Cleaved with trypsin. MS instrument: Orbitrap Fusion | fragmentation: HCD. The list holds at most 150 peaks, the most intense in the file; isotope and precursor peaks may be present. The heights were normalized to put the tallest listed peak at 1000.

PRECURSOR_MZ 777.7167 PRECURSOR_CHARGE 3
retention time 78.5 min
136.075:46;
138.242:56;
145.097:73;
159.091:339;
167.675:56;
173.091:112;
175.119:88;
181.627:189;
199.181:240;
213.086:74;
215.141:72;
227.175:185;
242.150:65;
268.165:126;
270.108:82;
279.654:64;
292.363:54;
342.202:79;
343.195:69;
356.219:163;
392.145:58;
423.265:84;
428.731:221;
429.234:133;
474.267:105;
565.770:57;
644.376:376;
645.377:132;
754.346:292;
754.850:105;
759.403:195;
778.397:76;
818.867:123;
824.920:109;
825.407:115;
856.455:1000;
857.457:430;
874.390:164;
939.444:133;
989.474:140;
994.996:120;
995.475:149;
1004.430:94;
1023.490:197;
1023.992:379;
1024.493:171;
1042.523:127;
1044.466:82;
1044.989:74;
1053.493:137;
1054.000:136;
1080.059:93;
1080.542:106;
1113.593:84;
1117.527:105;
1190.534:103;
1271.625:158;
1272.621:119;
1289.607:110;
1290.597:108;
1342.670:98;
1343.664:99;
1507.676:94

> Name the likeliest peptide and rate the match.
ATLGPDEPHAAGTAWPDGIVAER [0.99]

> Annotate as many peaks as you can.
145.097 -> a2, 159.091 -> imm W, 173.091 -> b2, 175.119 -> y1, 213.086 -> PD internal, 215.141 -> TL internal, 268.165 -> b3-H2O, 270.108 -> GPD internal, 343.195 -> b4, 428.731 -> y8++, 429.234 -> y8++ 13C, 474.267 -> y4, 644.376 -> y6, 645.377 -> y6 13C, 759.403 -> y7, 856.455 -> y8, 857.457 -> y8 13C, 989.474 -> b10, 994.996 -> y19++, 1023.490 -> y20++, 1023.992 -> y20++ 13C, 1024.493 -> y20++ 13C2, 1042.523 -> y9, 1117.527 -> b12, 1271.625 -> y12, 1272.621 -> y12 13C, 1289.607 -> b14, 1342.670 -> y13, 1343.664 -> y13 13C

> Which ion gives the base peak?
The m/z 856.455 peak is y8, meaning the last 8 residues (PDGIVAER), charge 1+.

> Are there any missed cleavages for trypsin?
No.